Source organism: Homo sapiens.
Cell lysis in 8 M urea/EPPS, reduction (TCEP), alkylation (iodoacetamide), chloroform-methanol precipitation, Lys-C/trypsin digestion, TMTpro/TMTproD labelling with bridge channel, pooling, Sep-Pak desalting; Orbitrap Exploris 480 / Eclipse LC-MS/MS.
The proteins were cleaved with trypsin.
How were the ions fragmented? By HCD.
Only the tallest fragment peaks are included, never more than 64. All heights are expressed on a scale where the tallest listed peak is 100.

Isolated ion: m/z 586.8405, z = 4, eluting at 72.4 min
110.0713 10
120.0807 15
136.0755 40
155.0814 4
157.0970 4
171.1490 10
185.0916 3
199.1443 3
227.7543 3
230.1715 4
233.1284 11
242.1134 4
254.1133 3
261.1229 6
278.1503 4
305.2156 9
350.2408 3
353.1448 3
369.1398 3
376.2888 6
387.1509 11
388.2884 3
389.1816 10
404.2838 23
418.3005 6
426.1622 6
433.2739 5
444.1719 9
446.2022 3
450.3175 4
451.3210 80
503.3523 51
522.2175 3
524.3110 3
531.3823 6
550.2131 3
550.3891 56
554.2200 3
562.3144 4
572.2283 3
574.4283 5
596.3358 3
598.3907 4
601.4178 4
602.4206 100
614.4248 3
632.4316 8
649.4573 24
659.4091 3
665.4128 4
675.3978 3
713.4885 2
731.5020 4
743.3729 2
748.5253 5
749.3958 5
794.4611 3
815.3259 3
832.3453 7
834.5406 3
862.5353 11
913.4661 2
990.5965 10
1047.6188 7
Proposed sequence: [TMTpro]-VVVPYQGPSSDYVVVK[TMTpro]
Chance of being right: 99%
Close rivals: none
Modified residues: a TMTpro tag on the N-terminus and a TMTpro tag on K16; Theoretical neutral mass: 2343.3335 Da; Precursor mass error: -0.3 ppm; Share of listed intensity explained: 77%; Cleavages seen: 10 of 15; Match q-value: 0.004; Source protein: Sortilin-related receptor (SORL1, Q92673); Order not shown by the fragments: P4-Y5, P8-Y12
Fragment matches:
Y immonium 136.0755
int. GP 155.0814
int. PS-CO 157.0970
int. VV-CO 171.1490
int. PS 185.0916
int. VV 199.1443
int. PY-CO 233.1284
int. GPS 242.1134
int. PY 261.1229
intact tag 305.2156
a1 376.2888
int. PSSD 387.1509
int. PYQ 389.1816
b1 404.2838
int. PYQG 446.2022
y1 451.3210
b2 503.3523
int. PSSDY 550.2131
y2 550.3891
a3 574.4283
b3 602.4206
y3-NH3 632.4316
y3 649.4573
y4-NH3 731.5020
y4 748.5253
a5 834.5406
b5 862.5353
b6 990.5965
b7 1047.6188